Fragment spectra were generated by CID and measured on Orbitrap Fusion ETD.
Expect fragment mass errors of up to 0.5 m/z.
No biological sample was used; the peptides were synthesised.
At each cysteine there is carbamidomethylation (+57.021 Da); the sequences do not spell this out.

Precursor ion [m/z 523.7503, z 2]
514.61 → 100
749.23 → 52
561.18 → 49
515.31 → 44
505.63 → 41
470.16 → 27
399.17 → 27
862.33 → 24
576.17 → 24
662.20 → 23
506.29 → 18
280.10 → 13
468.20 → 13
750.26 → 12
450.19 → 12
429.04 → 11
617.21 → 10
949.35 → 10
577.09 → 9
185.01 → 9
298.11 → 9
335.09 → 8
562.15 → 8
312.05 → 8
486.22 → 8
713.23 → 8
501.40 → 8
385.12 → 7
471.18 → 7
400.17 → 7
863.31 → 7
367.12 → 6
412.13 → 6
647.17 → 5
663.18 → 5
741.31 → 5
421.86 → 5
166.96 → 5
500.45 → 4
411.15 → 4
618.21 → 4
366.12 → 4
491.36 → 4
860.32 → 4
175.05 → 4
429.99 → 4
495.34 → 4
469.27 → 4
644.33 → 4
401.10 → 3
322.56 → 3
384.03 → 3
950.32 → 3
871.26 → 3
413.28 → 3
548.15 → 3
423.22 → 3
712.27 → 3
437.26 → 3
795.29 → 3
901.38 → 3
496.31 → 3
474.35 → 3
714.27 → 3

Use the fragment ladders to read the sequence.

The neutral mass calculated from the precursor m/z 523.7503 and charge 2+ is 1045.486 Da.

y series, C-terminal end first, starting from the mass of water plus a proton (19.018):
y1 175.05: +156.03 = R
y2 335.09: +160.04 = C(+57.02)
y4 561.18: +226.09 = a gap, perhaps E + P, or L/I + L/I
y5 662.20: +101.02 = T
y6 749.23: +87.03 = S
y7 862.33: +113.10 = L/I
y8 949.35: +87.02 = S
Beyond the last y ion, up to the whole peptide (MH+): 97.14 = P

b series read N-terminus first; origin at a proton (1.007):
b2 185.01: +184.00 = a gap, perhaps A + L/I, or P + S
b3 298.11: +113.10 = L/I
b4 385.12: +87.01 = S
b5 486.22: +101.10 = T
b7 712.27: +226.05 = a gap, perhaps E + P, or L/I + L/I
Gap between the last b ion and the whole peptide (MH+, less water): 316.21 = a gap, perhaps C(+57.02) + R

These singly charged ions give only part of the sequence: PSLST<gap 226.05>CR. I and L are not distinguished.

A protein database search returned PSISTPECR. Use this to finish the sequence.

PE accounts for the 226.05 gap (calc. 226.095).
The peptide's calculated mass is 1045.486 Da.

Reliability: 0.99
Fragment assignments:
mz,ion
175.05,y(1)
335.09,y(2)
561.18,y(4)
662.20,y(5)
749.23,y(6)
862.33,y(7)
949.35,y(8)
185.01,b(2)
298.11,b(3)
385.12,b(4)
486.22,b(5)
712.27,b(7)
166.96,b(2)-H2O
280.10,b(3)-H2O
367.12,b(4)-H2O
468.20,b(5)-H2O
514.61,precursor-H2O++
469.27,b(5)-H2O iso1
562.15,y(4) iso1
663.18,y(5) iso1
750.26,y(6) iso1
863.31,y(7) iso1
950.32,y(8) iso1